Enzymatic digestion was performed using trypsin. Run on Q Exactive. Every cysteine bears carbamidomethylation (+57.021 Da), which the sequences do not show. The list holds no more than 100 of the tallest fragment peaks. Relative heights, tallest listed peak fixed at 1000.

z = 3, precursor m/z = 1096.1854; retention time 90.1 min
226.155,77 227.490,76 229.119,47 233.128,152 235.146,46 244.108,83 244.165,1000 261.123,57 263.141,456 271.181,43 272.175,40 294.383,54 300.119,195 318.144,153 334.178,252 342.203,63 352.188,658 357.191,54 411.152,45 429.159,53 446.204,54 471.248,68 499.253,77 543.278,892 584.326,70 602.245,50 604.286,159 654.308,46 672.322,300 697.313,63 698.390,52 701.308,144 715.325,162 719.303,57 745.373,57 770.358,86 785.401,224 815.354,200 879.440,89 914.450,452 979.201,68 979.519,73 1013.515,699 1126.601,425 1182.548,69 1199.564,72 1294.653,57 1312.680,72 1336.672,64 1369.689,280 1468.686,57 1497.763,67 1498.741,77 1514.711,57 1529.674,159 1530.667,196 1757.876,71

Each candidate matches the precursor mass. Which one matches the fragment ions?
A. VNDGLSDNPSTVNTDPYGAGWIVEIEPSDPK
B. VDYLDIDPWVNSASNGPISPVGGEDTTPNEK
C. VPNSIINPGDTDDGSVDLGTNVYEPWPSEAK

Candidate A, VNDGLSDNPSTVNTDPYGAGWIVEIEPSDPK.

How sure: confident
Assignments:
226.155: y2-H2O
229.119: internal VE
233.128: internal PY-CO
244.108: internal GW
244.165: y2
261.123: internal PY
263.141: y5-H2O^2
300.119: internal PSD
318.144: internal PYG
342.203: internal IVE
357.191: internal GWI
429.159: internal EPSD
446.204: internal PYGAG
471.248: internal VEIE
499.253: b5
543.278: y5
654.308: y6-H2O
672.322: y6
701.308: b7
785.401: y7
815.354: b8
879.440: y16^2
914.450: y8
1013.515: y9
1126.601: y10
1199.564: b12
1294.653: y11-H2O
1312.680: y11
1369.689: y12
1497.763: y14
1529.674: b15
1530.667: b15 M+1
1757.876: y16